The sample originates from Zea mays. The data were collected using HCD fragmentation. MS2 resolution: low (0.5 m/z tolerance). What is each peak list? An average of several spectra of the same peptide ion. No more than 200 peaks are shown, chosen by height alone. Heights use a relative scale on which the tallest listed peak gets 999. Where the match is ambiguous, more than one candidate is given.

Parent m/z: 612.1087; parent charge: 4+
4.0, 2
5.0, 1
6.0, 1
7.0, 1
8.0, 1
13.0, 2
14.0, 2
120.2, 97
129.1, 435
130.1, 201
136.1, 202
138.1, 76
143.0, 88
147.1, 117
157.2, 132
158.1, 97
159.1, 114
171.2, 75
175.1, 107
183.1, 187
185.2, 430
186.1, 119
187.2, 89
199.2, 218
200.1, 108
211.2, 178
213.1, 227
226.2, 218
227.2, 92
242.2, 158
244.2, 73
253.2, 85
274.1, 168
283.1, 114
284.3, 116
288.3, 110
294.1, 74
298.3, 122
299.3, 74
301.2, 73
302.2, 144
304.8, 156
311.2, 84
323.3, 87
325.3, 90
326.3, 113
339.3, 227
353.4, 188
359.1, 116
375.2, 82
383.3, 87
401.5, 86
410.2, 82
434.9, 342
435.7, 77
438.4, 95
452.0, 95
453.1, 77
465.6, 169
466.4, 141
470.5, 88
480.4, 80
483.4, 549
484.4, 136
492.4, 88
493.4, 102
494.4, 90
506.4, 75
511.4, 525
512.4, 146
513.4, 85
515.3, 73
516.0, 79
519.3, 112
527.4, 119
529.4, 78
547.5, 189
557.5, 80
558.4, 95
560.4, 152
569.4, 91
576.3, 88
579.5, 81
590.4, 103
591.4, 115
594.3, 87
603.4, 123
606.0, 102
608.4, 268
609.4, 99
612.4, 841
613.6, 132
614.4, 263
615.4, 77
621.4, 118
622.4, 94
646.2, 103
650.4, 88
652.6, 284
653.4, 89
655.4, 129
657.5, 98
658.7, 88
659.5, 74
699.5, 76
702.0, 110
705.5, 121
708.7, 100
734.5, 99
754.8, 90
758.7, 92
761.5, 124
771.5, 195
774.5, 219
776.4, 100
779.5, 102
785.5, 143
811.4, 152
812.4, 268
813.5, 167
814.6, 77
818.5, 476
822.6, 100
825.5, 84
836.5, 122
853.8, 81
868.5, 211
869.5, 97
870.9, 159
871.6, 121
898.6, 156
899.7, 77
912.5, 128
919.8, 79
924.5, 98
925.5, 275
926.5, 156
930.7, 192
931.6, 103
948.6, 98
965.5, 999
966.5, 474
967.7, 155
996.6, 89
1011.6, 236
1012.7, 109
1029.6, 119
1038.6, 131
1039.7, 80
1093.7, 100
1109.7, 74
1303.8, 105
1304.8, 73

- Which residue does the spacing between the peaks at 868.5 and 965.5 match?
  The step is 97.0; proline (P) has residue mass 97.1 and matches it.

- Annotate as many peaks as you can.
  imm Y 136.1
y1 175.1
b2 226.2
b6^2 304.8
b7^2 353.4
y7^2 434.9
y8^2 483.4
b5-18 493.4
b5 511.4
b5 isotope 512.4
b10^2 515.3
b6-18 590.4
y4 603.4
b6 608.4
b6 isotope 609.4
y11^2 652.6
b7 705.5
y13^2 758.7
y6 771.5
a8 774.5
b8-17 785.5
y14^2 822.6
y7 868.5
y7 isotope 869.5
y16^2 919.8
y8 965.5
y8 isotope 966.5
b10 1029.6
y9 1093.7
y11 1303.8
y11 isotope 1304.8

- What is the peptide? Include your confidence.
  KPTLAPPPQVLPLKPPPAHQYR
Reliability: very strong, 99%
Not ruled out: n/a

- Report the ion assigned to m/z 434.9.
  What appears at m/z 434.9 is y7^2, namely the last 7 residues (PPAHQYR), charge 2+.